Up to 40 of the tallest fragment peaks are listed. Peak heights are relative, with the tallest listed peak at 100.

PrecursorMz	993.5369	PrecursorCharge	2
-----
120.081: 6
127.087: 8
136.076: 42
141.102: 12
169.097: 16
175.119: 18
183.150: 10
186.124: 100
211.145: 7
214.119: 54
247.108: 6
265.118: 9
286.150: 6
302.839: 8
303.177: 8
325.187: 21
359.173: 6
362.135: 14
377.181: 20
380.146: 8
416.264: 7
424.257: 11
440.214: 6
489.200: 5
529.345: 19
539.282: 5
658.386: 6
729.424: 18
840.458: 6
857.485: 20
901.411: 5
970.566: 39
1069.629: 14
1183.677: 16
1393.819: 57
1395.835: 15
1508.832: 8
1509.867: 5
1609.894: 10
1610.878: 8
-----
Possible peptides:
  NVYTDPLNVLQAELLQR [very strong, 99%]
PTMs: none | Precursor error: +0.5 ppm | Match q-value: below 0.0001 | Protein: Phosphoenolpyruvate carboxylase (ppc, B4F183) | Position in protein: 832-848
Matched peaks: 175.119 -> y1+, 303.177 -> y2+, 416.264 -> y3+, 529.345 -> y4+, 658.386 -> y5+, 729.424 -> y6+, 857.485 -> y7+, 970.566 -> y8+, 1069.629 -> y9+, 1183.677 -> y10+, 1393.819 -> y12+, 1508.832 -> y13+, 1609.894 -> y14+, 214.119 -> b2+, 377.181 -> b3+, 286.150 -> y2-NH3+, 840.458 -> y7-NH3+, 359.173 -> b3-H2O+, 186.124 -> a2+, 183.150 -> int(PL-CO), 211.145 -> int(PL), 247.108 -> int(YT-H2O), 265.118 -> int(YT), 325.187 -> int(PLN), 362.135 -> int(YTD-H2O), 380.146 -> int(YTD), 424.257 -> int(PLNV), 440.214 -> int(DPLN), 136.076 -> immonium Y

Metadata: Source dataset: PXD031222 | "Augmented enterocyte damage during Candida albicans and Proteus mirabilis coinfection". Species in the dataset: Candida albicans and Proteus mirabilis HI4320. Recorded for this sample: strain: HI4320; medium: KBM cell culture medium; treatment: none (unconditioned medium); time: 5 h. The proteins were cleaved with trypsin. The instrument used was Q Exactive HF.